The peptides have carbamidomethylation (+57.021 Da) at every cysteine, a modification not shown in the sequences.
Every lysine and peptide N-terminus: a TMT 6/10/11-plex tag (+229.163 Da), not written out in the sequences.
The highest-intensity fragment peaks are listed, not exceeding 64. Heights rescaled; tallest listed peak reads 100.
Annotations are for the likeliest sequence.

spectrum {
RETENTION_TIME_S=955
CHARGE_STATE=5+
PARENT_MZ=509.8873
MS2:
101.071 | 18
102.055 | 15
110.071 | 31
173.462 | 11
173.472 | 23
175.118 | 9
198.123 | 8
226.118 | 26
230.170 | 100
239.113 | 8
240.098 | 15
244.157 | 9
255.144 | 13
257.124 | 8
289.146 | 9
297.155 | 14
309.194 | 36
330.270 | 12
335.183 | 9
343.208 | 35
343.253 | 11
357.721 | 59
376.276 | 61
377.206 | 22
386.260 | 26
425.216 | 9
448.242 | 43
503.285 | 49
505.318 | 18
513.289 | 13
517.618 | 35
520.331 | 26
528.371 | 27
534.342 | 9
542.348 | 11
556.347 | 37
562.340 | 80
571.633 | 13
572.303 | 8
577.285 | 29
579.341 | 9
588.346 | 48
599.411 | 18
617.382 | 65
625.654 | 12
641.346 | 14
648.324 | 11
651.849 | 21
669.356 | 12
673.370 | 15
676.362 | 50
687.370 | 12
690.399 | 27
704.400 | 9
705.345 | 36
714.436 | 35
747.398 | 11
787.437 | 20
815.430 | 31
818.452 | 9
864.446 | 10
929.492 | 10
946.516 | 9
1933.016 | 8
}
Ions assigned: 376.276 [y1], 505.318 [y2], 562.340 [y3], 690.399 [y4], 818.452 [y5], 946.516 [y6], 377.206 [b1], 448.242 [b2], 577.285 [b3], 648.324 [b4], 705.345 [b5], 588.346 [b7^2], 244.157 [y2-H2O^2], 673.370 [y4-NH3], 929.492 [y6-NH3], 513.289 [b3-CH4SO], 641.346 [b5-CH4SO], 579.341 [b7-H2O^2], 297.155 [internal-PQA], 425.216 [internal-PQAQ], 528.371 [internal-GIK], 599.411 [internal-AGIK], 101.071 [immonium Q], 102.055 [immonium E], 230.170 [intact tag]
Putative IDs: {"M[+15.9949]AEAGIKPQAQQQQGEK": "99%"}
PTMs: oxidation on M1
Calculated mass: 2544.3939 Da
Error: +2.5 ppm
Share of listed intensity explained: 44%
Protein: Zinc finger domain-containing protein (CTHT_0018200, G0S2R6)
Order not shown by the fragments: I6-K7, P8-Q11

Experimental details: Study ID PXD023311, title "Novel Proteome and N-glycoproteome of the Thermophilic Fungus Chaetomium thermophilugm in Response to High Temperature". The sample was sourced from Thermochaetoides thermophila. Mycelium ground in liquid nitrogen, phenol extraction, trypsin digestion, TMT-10plex labelling, high-pH reversed-phase fractionation; HILIC glycopeptide enrichment with PNGase F deglycosylation; nanoLC-MS/MS data-dependent acquisition on Orbitrap. Conditions of this sample: strain: CGMCC 3.17990; material: mycelium; medium: CCM medium; time: 3 days growth; temperature: 30, 50 and 55 °C mixed in one TMT set; fraction: 2. Enzyme: trypsin. Tandem mass spectra were obtained on Q Exactive Plus by means of HCD fragmentation.